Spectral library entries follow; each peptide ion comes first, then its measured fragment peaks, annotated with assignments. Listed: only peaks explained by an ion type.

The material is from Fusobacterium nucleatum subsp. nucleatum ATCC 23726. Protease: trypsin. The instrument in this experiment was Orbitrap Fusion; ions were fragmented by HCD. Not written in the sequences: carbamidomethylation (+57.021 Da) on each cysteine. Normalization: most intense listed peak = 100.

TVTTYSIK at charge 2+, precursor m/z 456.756
129.103 = 19 <y1-H2O>
130.087 = 9 <y1-NH3>
136.076 = 41 <imm. Y>
147.113 = 15 <y1>
173.129 = 100 <a2>
175.108 = 3 <int TT-CO>
183.113 = 4 <b2-H2O>
185.092 = 4 <int TT-H2O>
201.124 = 16 <b2>
203.103 = 10 <int TT>
251.103 = 5 <int YS>
260.198 = 8 <y2>
265.119 = 8 <int TY>
347.230 = 12 <y3>
453.199 = 6 <int TTYS>
510.294 = 8 <y4>
611.342 = 4 <y5>
712.389 = 14 <y6>
Confidence: 0.99

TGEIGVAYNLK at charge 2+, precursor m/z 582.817
129.102 = 28 <y1-H2O>
130.086 = 12 <y1-NH3>
131.082 = 24 <a2>
136.076 = 15 <imm. Y>
147.113 = 26 <y1>
159.077 = 92 <b2>
187.072 = 23 <int GE>
200.140 = 14 <int NL-CO>
228.135 = 24 <int NL>
260.124 = 13 <a3>
260.197 = 35 <y2>
270.109 = 14 <b3-H2O>
278.114 = 16 <int YN>
288.120 = 100 <b3>
349.151 = 22 <int AYN>
357.214 = 14 <y3-NH3>
374.240 = 31 <y3>
537.304 = 27 <y4>
608.341 = 45 <y5>
707.408 = 16 <y6>
764.431 = 77 <y7>
877.515 = 22 <y8>
Confidence: 0.99

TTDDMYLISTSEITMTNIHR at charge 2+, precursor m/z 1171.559
175.119 = 23 <y1>
201.123 = 8 <int IS>
203.102 = 8 <b2>
215.139 = 8 <int IT>
247.075 = 7 <int DM>
295.111 = 8 <int MY>
312.178 = 11 <y2>
332.109 = 16 <int TDD>
362.102 = 11 <int DDM>
410.138 = 11 <int DMY>
415.146 = 11 <b4-H2O>
433.157 = 27 <b4>
525.165 = 8 <int DDMY>
546.187 = 13 <b5-H2O>
564.198 = 12 <b5>
640.353 = 11 <y5>
709.251 = 13 <b6-H2O>
727.262 = 9 <b6>
771.395 = 12 <y6>
822.336 = 8 <b7-H2O>
840.346 = 9 <b7>
872.442 = 22 <y7>
985.526 = 20 <y8>
1114.568 = 14 <y9>
1201.602 = 28 <y10>
1302.650 = 28 <y11>
1371.671 = 8 <y12-H2O>
1372.664 = 9 <y12-NH3>
1389.682 = 100 <y12>
1485.747 = 8 <y13-NH3>
1502.766 = 45 <y13>
1615.850 = 26 <y14>
1778.916 = 7 <y15>
Confidence: 0.99

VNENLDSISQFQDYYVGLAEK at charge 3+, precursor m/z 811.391
214.119 = 23 <b2>
258.145 = 25 <y2-H2O>
347.193 = 49 <y3>
391.163 = 22 <int FQD>
460.278 = 21 <y4>
517.300 = 100 <y5>
570.291 = 20 <b5>
616.369 = 54 <y6>
779.433 = 50 <y7>
942.496 = 37 <y8>
1057.524 = 59 <y9>
1168.559 = 21 <y10-NH3>
1185.581 = 22 <y10>
Confidence: 0.99